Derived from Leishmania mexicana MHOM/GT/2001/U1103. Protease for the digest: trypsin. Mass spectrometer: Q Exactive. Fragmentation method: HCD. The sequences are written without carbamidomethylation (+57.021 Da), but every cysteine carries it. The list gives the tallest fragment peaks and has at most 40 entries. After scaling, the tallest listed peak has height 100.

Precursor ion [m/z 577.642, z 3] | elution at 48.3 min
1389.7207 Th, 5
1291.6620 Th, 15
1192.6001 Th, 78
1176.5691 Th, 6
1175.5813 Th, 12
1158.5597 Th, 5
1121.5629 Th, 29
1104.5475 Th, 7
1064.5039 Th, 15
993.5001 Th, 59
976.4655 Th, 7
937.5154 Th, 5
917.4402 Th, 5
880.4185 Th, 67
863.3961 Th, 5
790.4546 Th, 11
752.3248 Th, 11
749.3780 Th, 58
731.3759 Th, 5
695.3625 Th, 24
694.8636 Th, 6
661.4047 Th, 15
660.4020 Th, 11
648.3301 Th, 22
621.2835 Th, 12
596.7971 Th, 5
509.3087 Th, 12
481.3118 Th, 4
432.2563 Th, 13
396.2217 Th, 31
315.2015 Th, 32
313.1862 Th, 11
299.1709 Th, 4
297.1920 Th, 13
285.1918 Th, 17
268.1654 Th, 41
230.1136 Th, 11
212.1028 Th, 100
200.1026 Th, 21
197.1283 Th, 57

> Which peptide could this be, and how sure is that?
ATGIPVAQLMTSEREK
Probability correct: 99%
Other candidates: nothing close

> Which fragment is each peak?
ion	m/z
int(PV)	197.1283
int(AQ)	200.1026
b3-H2O	212.1028
b3	230.1136
int(GIP)	268.1654
int(VAQ)	299.1709
int(AQL)	313.1862
int(PVAQ)	396.2217
y3	432.2563
int(PVAQL)	509.3087
y10²⁺	596.7971
y5	648.3301
y12²⁺	694.8636
y6	749.3780
y7-NH3	863.3961
y7	880.4185
y8	993.5001
y9	1121.5629
y10-NH3	1175.5813
y10	1192.6001
y11	1291.6620

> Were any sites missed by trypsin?
1, located after R14.

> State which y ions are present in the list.
y3, y5, y6, y7, y8, y9, y10, y11 and y12.

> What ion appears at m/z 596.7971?
The ion y10²⁺ accounts for m/z 596.7971: the last 10 residues (AQLMTSEREK), charge 2+.